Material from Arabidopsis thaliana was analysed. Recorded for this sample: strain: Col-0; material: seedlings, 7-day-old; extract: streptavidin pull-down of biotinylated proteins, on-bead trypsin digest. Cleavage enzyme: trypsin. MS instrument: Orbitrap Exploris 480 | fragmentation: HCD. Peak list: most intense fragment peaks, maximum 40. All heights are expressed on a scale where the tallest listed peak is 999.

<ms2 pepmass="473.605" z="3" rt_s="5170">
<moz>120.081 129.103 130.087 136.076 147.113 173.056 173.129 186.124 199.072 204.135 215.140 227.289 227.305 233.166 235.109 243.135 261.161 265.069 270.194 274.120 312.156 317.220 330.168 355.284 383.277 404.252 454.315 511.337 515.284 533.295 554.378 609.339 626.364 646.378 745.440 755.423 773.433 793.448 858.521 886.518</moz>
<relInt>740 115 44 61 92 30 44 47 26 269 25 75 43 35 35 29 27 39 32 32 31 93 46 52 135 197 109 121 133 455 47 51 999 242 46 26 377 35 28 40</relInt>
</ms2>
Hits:
  RLIAGDFLESLGK (almost certain, 99%)
PTMs: none; Chemical formula: C64H107N17O19; Matched intensity: 92%; Bonds covered: 11 of 12; Termini: one end was not made by the enzyme
Assignments: 120.081 [imm. F]; 129.103 [y1-H2O]; 130.087 [y1-NH3]; 147.113 [y1]; 173.056 [GD internal]; 186.124 [y2-H2O]; 204.135 [y2]; 215.140 [LE-CO internal]; 233.166 [FL-CO internal]; 243.135 [LE internal]; 261.161 [FL internal]; 270.194 [b2]; 312.156 [LES-H2O internal]; 317.220 [y3]; 330.168 [LES internal]; 355.284 [a3]; 383.277 [b3]; 404.252 [y4]; 454.315 [b4]; 511.337 [b5]; 515.284 [y5-H2O]; 533.295 [y5]; 609.339 [b6-NH3]; 626.364 [b6]; 646.378 [y6]; 745.440 [a7]; 755.423 [b7-H2O]; 773.433 [b7]; 793.448 [y7]; 858.521 [a8]; 886.518 [b8]